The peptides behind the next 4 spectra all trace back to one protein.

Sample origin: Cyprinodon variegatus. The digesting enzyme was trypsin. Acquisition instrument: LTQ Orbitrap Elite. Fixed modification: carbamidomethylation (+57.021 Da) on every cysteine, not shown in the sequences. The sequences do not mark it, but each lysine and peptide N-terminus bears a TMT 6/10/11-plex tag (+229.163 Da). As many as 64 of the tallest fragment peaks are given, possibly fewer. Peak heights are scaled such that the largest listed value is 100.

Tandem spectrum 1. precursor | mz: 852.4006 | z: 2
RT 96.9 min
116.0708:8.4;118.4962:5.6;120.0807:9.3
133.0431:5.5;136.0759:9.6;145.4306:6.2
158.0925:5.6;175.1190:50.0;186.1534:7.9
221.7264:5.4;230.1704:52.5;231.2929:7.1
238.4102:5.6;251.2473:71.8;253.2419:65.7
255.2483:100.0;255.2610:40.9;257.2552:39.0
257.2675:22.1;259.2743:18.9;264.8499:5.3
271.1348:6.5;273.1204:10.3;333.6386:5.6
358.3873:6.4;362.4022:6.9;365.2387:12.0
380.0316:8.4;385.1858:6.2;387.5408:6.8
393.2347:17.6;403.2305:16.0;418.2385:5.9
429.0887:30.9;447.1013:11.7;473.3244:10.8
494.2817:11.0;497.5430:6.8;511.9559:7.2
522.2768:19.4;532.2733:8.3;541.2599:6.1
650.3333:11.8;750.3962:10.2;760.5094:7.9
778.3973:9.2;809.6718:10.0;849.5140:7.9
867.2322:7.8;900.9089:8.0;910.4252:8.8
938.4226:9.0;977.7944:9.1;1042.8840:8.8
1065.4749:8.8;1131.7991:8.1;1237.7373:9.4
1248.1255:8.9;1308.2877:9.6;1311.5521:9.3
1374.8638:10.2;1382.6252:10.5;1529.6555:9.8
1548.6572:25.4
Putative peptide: YEQQCFSELDR
Confidence: very strong, 99%
Fragment matches: 175.1190 is y1+ +R; 403.2305 is y3+ +LD; 532.2733 is y4+ +E; 1311.5521 is y10+; 393.2347 is b1+ +Y; 522.2768 is b2+ +E; 650.3333 is b3+ +Q; 778.3973 is b4+ +Q; 938.4226 is b5+ +C; 158.0925 is y1-NH3+; 273.1204 is y2-NH3+; 365.2387 is a1+; 494.2817 is a2+; 750.3962 is a4+; 910.4252 is a5+; 120.0807 is imm(F); 133.0431 is imm(C(cam)); 136.0759 is imm(Y); 230.1704 is cleaved tag

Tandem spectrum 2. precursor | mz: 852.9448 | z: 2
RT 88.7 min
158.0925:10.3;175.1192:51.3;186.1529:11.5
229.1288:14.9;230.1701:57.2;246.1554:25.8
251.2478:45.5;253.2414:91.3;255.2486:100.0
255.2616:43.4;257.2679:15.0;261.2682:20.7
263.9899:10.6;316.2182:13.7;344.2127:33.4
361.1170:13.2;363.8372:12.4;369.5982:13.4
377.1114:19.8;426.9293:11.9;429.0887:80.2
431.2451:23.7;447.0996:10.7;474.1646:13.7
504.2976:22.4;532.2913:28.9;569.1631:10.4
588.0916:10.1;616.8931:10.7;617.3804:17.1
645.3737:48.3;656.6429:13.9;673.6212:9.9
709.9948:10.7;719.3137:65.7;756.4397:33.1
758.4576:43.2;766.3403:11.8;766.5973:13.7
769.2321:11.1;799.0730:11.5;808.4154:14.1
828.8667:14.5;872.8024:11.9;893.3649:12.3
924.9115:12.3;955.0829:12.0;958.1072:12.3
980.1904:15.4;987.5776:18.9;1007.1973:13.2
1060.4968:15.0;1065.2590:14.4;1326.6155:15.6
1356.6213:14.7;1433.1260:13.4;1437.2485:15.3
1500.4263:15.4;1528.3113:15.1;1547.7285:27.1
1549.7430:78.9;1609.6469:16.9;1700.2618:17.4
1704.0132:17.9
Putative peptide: NSTILVEPSCEAR
Confidence: very strong, 99%
Fragment matches: 175.1192 is y1+ +R; 246.1554 is y2+ +A; 719.3137 is y6+; 1060.4968 is y9+ +LVE; 344.2127 is b1+ +N; 431.2451 is b2+ +S; 532.2913 is b3+ +T; 645.3737 is b4+ +I; 758.4576 is b5+ +L; 158.0925 is y1-NH3+; 229.1288 is y2-NH3+; 316.2182 is a1+; 504.2976 is a3+; 617.3804 is a4+; 361.1170 is int CEA; 377.1114 is int SCE; 474.1646 is int EPSC; 230.1701 is cleaved tag

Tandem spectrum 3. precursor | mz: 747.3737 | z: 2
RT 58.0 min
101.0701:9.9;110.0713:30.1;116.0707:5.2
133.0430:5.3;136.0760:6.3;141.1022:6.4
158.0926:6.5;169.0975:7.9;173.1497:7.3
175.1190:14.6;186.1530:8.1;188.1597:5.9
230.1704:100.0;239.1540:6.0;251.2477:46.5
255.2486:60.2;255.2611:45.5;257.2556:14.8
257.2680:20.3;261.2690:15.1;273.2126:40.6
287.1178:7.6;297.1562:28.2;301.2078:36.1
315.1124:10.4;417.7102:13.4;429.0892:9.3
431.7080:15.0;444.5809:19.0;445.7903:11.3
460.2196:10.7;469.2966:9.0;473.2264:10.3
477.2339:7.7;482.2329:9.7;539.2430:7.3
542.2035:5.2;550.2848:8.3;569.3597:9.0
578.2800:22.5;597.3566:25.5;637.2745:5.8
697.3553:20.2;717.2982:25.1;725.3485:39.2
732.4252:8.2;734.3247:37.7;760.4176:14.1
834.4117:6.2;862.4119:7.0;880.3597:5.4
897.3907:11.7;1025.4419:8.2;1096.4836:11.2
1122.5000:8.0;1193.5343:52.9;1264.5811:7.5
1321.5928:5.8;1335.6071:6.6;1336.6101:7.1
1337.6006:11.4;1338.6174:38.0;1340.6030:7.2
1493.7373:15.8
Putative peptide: APAQYPGCSGTR
Confidence: very strong, 99%
Fragment matches: 175.1190 is y1+ +R; 637.2745 is y6+; 734.3247 is y7+ +P; 897.3907 is y8+ +Y; 1025.4419 is y9+ +Q; 1096.4836 is y10+ +A; 1193.5343 is y11+ +P; 301.2078 is b1+ +A; 469.2966 is b3+ +PA; 597.3566 is b4+ +Q; 760.4176 is b5+ +Y; 158.0926 is y1-NH3+; 717.2982 is y7-NH3+; 880.3597 is y8-NH3+; 273.2126 is a1+; 569.3597 is a4+; 732.4252 is a5+; 1493.7373 is parent+; 297.1562 is int PAQ; 315.1124 is int PGC; 460.2196 is int PAQY; 101.0701 is imm(Q); 133.0430 is imm(C(cam)); 136.0760 is imm(Y); 230.1704 is cleaved tag

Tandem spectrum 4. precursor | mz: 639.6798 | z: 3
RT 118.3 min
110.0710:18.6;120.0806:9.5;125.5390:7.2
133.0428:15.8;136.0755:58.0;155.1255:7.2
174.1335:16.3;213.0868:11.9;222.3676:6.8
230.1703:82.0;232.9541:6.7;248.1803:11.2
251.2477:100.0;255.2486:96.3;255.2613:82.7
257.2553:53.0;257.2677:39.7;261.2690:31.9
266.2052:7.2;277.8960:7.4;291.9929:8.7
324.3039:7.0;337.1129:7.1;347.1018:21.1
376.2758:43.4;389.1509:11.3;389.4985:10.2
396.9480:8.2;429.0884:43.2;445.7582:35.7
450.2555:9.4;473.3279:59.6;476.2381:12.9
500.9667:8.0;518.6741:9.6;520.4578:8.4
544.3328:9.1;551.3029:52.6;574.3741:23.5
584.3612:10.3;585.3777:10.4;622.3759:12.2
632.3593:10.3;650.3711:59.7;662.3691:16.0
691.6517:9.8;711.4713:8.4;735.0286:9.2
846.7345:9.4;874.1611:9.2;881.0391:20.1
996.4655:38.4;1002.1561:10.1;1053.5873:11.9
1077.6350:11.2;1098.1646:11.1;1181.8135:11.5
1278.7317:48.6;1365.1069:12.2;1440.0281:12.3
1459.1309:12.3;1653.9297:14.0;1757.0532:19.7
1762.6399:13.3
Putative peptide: GYTVCADAYLTPK
Confidence: very strong, 99%
Fragment matches: 376.2758 is y1+ +K; 473.3279 is y2+ +P; 574.3741 is y3+ +T; 450.2555 is b2+ +GY; 551.3029 is b3+ +T; 650.3711 is b4+ +V; 996.4655 is b7+ +CAD; 632.3593 is b4-H2O+; 622.3759 is a4+; 347.1018 is int CAD; 133.0428 is imm(C(cam)); 136.0755 is imm(Y); 230.1703 is cleaved tag

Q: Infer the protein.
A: 5-oxoprolinase, ATP-hydrolysing (A0A3Q2DXQ3).

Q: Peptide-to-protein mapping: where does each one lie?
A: GYTVCADAYLTPK (237-249), YEQQCFSELDR (561-571), NSTILVEPSCEAR (720-732), APAQYPGCSGTR (925-936).

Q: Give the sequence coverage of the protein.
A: Of the 1311 residues in the protein, the peptides cover 49, or 4%.